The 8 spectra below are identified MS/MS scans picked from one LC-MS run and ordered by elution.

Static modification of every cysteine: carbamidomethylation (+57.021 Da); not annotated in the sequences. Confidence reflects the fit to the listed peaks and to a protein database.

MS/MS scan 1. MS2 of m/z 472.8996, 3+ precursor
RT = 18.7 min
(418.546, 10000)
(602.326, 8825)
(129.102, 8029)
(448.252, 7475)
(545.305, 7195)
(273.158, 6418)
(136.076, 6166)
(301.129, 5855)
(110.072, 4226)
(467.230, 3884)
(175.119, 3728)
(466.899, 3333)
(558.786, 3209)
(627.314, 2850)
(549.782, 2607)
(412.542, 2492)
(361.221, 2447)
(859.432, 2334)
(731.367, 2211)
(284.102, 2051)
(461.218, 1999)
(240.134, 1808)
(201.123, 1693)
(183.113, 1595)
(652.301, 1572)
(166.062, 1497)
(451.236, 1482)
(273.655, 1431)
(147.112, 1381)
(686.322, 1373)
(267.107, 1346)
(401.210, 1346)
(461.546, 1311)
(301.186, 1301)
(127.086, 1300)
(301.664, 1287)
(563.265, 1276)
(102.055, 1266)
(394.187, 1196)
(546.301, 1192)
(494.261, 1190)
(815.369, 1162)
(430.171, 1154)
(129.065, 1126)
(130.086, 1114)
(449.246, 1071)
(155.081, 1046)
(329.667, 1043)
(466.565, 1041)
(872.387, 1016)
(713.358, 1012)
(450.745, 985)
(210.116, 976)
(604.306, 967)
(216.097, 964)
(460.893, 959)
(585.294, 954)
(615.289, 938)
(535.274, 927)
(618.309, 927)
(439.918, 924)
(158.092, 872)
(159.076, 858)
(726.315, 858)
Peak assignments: 175.12 is y1, 361.22 is y3, 448.25 is y4, 545.31 is y5, 273.16 is y5^2+, 602.33 is y6, 301.66 is y6^2+, 731.37 is y7, 859.43 is y9, 494.26 is y10^2+, 558.79 is y11^2+, 627.31 is y12^2+, 418.55 is y12^3+, 301.13 is b2, 430.17 is b3, 615.29 is b5, 686.32 is b6, 815.37 is b7, 872.39 is b8, 158.09 is y1-NH3, 585.29 is y6-NH3, 713.36 is y7-H2O, 549.78 is y11-H2O^2+, 618.31 is y12-H2O^2+, 466.90 is parent-H2O^3+, 467.23 is parent-NH3^3+, 127.09 is internal-GP-CO, 129.07 is internal-GA, 155.08 is internal-GP, 267.11 is internal-HE, 102.06 is imm E, 110.07 is imm H, 136.08 is imm Y
Interpretation: YHEKGAEGPSSVR
Match confidence: 99%
Mods: none
Monoisotopic mass: 1415.6793 Da
Precursor error: -1.7 ppm
Source protein: Ephrin type-B receptor 4 (EPHB4, P54760)

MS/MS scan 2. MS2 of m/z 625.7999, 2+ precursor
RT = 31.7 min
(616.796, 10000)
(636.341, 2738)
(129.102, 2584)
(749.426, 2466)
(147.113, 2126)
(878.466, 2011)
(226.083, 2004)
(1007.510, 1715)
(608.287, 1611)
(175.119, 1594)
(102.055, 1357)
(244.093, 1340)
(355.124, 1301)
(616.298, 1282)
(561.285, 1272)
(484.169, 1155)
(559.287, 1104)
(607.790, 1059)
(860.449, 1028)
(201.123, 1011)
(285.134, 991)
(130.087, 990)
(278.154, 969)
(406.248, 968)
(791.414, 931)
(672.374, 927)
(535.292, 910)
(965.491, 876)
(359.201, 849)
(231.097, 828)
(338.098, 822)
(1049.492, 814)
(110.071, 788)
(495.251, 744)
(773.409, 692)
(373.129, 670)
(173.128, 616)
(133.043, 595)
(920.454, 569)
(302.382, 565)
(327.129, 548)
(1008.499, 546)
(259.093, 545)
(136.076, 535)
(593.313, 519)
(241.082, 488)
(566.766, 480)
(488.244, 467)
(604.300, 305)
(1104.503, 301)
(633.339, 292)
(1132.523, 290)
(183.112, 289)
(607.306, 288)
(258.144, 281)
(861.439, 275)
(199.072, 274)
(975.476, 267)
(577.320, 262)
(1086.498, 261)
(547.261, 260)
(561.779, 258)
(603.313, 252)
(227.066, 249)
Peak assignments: 147.11 is y1, 278.15 is y2, 406.25 is y3, 535.29 is y4, 636.34 is y5, 749.43 is y6, 878.47 is y7, 1007.51 is y8, 561.29 is y9^2+, 244.09 is b2, 129.10 is y1-H2O, 130.09 is y1-NH3, 860.45 is y7-H2O, 861.44 is y7-NH3, 495.25 is y8-H2O^2+, 226.08 is b2-H2O, 227.07 is b2-NH3, 355.12 is b3-H2O, 484.17 is b4-H2O, 102.06 is a1, 616.80 is parent-H2O^2+, 231.10 is internal-TE, 241.08 is internal-EE-H2O, 258.14 is internal-EK, 259.09 is internal-EE
Interpretation: ENEELTEKMK
Match confidence: 99%
Mods: none
Monoisotopic mass: 1249.5860 Da
Precursor error: -0.6 ppm
Source protein: Rho-associated protein kinase 1 (ROCK1, Q13464)

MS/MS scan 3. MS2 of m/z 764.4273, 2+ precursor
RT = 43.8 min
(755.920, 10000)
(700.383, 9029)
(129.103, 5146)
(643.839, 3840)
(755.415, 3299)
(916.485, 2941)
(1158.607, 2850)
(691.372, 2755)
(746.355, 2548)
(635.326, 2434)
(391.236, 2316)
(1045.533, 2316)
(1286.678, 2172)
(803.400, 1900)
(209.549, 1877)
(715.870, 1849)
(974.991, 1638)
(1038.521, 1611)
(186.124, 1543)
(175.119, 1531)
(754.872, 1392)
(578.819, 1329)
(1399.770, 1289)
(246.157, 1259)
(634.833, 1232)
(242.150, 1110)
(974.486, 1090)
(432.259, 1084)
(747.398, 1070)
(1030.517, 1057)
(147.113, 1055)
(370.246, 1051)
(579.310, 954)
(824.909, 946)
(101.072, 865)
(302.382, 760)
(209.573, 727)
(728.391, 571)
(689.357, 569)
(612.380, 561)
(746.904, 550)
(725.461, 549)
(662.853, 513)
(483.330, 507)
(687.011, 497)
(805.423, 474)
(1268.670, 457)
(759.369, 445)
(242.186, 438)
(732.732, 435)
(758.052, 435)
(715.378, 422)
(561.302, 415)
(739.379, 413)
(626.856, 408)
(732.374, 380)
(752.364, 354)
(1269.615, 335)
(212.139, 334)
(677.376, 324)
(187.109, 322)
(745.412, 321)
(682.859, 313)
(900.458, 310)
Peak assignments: 147.11 is y1, 432.26 is y3, 561.30 is y4, 689.36 is y5, 803.40 is y6, 916.49 is y7, 1045.53 is y8, 1158.61 is y9, 1286.68 is y10, 643.84 is y10^2+, 1399.77 is y11, 700.38 is y11^2+, 242.19 is b2, 370.25 is b3, 483.33 is b4, 612.38 is b5, 725.46 is b6, 626.86 is b10^2+, 691.37 is b11^2+, 129.10 is y1-H2O, 1268.67 is y10-H2O, 634.83 is y10-H2O^2+, 635.33 is y10-NH3^2+, 682.86 is b11-NH3^2+, 755.42 is parent-H2O^2+, 755.92 is parent-NH3^2+, 242.15 is internal-LQ, 101.07 is imm Q
Interpretation: KLQLELNQEREK
Match confidence: 99%
Mods: none
Monoisotopic mass: 1526.8417 Da
Precursor error: -1.1 ppm
Source protein: Rho-associated protein kinase 1 (ROCK1, Q13464)

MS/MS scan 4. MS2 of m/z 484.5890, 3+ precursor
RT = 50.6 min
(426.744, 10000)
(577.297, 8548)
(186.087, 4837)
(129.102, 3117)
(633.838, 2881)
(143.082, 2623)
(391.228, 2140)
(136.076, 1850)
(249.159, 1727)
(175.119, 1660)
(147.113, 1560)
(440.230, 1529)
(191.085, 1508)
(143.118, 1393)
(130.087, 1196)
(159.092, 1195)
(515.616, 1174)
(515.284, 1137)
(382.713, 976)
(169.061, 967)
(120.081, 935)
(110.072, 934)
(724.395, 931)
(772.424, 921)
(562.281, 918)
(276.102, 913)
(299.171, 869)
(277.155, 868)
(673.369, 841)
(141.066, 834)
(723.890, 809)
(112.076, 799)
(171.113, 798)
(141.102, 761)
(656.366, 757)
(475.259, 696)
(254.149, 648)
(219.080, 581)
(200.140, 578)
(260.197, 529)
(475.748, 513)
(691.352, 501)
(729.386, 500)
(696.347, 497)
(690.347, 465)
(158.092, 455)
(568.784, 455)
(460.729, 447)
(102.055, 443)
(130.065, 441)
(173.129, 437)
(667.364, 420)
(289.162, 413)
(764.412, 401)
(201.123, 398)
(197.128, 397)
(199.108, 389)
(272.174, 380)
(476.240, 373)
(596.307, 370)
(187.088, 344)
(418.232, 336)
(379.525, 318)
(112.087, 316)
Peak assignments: 175.12 is y1, 391.23 is y7^2+, 426.74 is y8^2+, 577.30 is y10^2+, 633.84 is y11^2+, 186.09 is b2, 299.17 is b3, 667.36 is y6-NH3, 764.41 is y7-NH3, 382.71 is y7-NH3^2+, 418.23 is y8-NH3^2+, 475.75 is y9-NH3^2+, 568.78 is y10-NH3^2+, 169.06 is b2-NH3, 158.09 is a2, 112.09 is imm R-NH3, 159.09 is imm W, 187.09 is b2 M+1
Interpretation: ANLWDAPPARGQR
Match confidence: 90%
Mods: none
Monoisotopic mass: 1450.7429 Da
Precursor error: +1.5 ppm
Source protein: Non-receptor tyrosine-protein kinase TNK1 (TNK1, Q13470)

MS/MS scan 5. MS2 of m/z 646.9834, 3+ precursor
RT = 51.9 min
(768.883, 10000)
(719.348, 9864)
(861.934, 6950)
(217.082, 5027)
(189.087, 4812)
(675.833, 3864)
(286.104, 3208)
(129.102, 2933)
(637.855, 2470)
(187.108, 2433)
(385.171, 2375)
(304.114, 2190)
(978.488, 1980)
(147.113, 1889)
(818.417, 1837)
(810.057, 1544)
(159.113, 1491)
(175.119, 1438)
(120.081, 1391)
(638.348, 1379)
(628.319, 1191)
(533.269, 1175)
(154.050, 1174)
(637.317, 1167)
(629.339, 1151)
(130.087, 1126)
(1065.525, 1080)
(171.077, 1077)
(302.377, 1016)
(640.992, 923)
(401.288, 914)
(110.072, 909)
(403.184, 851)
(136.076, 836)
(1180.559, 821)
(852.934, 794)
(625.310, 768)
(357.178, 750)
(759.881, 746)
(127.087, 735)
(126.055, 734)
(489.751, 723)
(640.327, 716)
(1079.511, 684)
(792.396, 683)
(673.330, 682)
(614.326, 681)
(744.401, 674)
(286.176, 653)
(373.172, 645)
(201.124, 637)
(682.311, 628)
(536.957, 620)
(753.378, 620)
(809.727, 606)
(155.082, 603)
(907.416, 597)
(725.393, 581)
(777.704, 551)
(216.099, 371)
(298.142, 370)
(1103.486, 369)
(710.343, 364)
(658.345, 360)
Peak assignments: 147.11 is y1, 682.31 is y6, 978.49 is y9, 489.75 is y9^2+, 1065.53 is y10, 533.27 is y10^2+, 1180.56 is y11, 675.83 is y13^2+, 719.35 is y14^2+, 768.88 is y15^2+, 818.42 is y16^2+, 861.93 is y17^2+, 217.08 is b2, 304.11 is b3, 403.18 is b4, 129.10 is y1-H2O, 130.09 is y1-NH3, 792.40 is y7-H2O, 710.34 is y14-H2O^2+, 759.88 is y15-H2O^2+, 852.93 is y17-H2O^2+, 286.10 is b3-H2O, 385.17 is b4-H2O, 189.09 is a2, 159.11 is internal-SV-CO, 187.11 is internal-SV, 286.18 is internal-SVV, 373.17 is internal-SGLD
Interpretation: SESVVSGLDSPAKTSSMEK
Match confidence: 99%
Mods: none
Monoisotopic mass: 1937.9252 Da
Precursor error: +1.6 ppm
Source protein: Citron Rho-interacting kinase (CIT, O14578)

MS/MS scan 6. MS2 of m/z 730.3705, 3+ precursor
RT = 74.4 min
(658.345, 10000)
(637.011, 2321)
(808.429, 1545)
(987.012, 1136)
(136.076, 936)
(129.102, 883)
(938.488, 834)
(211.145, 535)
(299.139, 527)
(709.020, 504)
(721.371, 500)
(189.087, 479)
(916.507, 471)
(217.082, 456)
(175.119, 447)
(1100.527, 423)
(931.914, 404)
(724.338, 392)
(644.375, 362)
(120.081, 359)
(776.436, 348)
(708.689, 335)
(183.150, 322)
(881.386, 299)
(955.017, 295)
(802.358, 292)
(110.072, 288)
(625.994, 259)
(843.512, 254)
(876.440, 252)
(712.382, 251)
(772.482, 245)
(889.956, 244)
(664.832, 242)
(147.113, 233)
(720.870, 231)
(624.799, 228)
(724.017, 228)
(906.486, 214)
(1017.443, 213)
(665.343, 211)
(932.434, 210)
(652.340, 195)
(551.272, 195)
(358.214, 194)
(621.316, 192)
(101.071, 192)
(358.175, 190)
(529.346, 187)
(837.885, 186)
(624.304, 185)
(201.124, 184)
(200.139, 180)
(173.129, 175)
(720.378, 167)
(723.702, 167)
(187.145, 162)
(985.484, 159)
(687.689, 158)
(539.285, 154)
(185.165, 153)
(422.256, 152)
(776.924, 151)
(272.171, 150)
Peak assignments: 175.12 is y1, 529.35 is y4, 644.38 is y5, 843.51 is y7, 422.26 is y7^2+, 808.43 is y14^2+, 889.96 is y15^2+, 938.49 is y16^2+, 625.99 is y16^3+, 987.01 is y17^2+, 658.35 is y17^3+, 217.08 is b2, 906.49 is y16-CH4SO^2+, 955.02 is y17-CH4SO^2+, 189.09 is a2, 358.18 is internal-PPY, 101.07 is imm Q, 136.08 is imm Y
Interpretation: SEPPYPQEM[Oxidation]SALAKDLIQR
Match confidence: 99%
Mods: oxidation on M9
Monoisotopic mass: 2188.0834 Da
Precursor error: +2.9 ppm
Source protein: Ribosomal protein S6 kinase alpha-5 (RPS6KA5, O75582)

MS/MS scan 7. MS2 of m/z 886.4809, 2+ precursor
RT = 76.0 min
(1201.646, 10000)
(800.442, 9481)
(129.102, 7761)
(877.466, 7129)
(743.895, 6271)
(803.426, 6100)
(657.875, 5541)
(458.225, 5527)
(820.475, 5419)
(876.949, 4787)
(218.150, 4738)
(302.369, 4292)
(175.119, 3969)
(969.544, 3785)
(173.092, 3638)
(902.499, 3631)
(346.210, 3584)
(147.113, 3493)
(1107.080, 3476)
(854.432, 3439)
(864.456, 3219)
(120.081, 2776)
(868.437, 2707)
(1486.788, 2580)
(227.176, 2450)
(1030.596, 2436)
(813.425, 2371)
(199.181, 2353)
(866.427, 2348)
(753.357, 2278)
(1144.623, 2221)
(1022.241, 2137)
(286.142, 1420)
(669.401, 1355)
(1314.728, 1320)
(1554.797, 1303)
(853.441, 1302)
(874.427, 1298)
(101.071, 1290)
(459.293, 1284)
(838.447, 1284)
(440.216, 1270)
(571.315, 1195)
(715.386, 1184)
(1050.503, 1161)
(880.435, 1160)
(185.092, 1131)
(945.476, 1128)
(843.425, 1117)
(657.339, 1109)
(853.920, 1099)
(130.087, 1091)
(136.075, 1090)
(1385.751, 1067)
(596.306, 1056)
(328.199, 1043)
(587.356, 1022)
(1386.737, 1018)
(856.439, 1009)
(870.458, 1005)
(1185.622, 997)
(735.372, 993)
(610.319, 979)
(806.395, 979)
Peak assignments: 147.11 is y1, 218.15 is y2, 346.21 is y3, 459.29 is y4, 587.36 is y5, 803.43 is y7, 902.50 is y8, 1030.60 is y9, 1144.62 is y10, 1201.65 is y11, 1314.73 is y12, 657.88 is y12^2+, 715.39 is y13^2+, 1486.79 is y14, 743.90 is y14^2+, 800.44 is y15^2+, 173.09 is b2, 458.23 is b5, 571.32 is b6, 870.46 is b9, 969.54 is b10, 1185.62 is b12, 657.34 is b13^2+, 1554.80 is b15, 813.43 is b16^2+, 129.10 is y1-H2O, 130.09 is y1-NH3, 328.20 is y3-H2O, 735.37 is y14-NH3^2+, 440.22 is b5-H2O, 610.32 is b7-H2O, 853.44 is b9-NH3, 877.47 is parent-H2O^2+, 286.14 is internal-LGD, 101.07 is imm Q
Interpretation: TALGDIGNKVSEQLQAK
Match confidence: 99%
Mods: none
Monoisotopic mass: 1770.9476 Da
Precursor error: -0.2 ppm
Source protein: G2/mitotic-specific cyclin-B1 (CCNB1, P14635)

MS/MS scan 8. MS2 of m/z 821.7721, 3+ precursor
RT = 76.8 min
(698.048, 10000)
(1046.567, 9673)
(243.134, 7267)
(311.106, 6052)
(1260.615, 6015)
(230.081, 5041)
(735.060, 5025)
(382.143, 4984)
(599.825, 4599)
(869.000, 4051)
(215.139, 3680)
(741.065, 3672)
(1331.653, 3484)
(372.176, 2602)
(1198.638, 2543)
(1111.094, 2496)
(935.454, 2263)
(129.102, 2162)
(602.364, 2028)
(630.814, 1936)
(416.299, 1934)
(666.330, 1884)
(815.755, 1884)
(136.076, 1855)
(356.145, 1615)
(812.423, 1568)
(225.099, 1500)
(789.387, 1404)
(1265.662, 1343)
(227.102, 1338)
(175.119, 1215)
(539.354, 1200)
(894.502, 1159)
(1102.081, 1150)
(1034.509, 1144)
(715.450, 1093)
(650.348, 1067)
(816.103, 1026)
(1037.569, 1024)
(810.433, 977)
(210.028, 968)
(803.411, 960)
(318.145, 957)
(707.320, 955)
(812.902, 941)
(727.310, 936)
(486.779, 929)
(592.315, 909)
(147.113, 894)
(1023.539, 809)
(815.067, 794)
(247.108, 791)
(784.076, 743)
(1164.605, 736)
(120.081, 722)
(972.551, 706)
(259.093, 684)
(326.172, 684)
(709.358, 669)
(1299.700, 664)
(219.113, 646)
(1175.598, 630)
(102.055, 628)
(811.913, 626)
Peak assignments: 175.12 is y1, 416.30 is y3, 602.36 is y5, 715.45 is y6, 972.55 is y8, 486.78 is y8^2+, 1198.64 is y10, 599.83 is y10^2+, 1299.70 is y11, 650.35 is y11^2+, 869.00 is y15^2+, 1046.57 is y18^2+, 698.05 is y18^3+, 1111.09 is y19^2+, 741.07 is y19^3+, 1175.60 is y20^2+, 784.08 is y20^3+, 243.13 is b2, 372.18 is b3, 727.31 is b6, 1164.61 is b10, 1265.66 is b11, 1037.57 is y18-H2O^2+, 1102.08 is y19-H2O^2+, 1034.51 is b9-NH3, 215.14 is a2, 815.76 is parent-H2O^3+, 816.10 is parent-NH3^3+, 227.10 is internal-EP, 259.09 is internal-EE, 356.15 is internal-EEP, 539.35 is internal-PKVLT, 102.06 is imm E
Interpretation: LEEPEEPKVLTPEEQLADKLR
Match confidence: 99%
Mods: none
Monoisotopic mass: 2462.2904 Da
Precursor error: +1.6 ppm
Source protein: Eukaryotic translation initiation factor 3 subunit J (EIF3J, O75822)

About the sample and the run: Source organism: Homo sapiens. Experimental condition: material: cultured breast cancer cells. Proteins were cut into peptides with trypsin. Tandem mass spectra were obtained by HCD.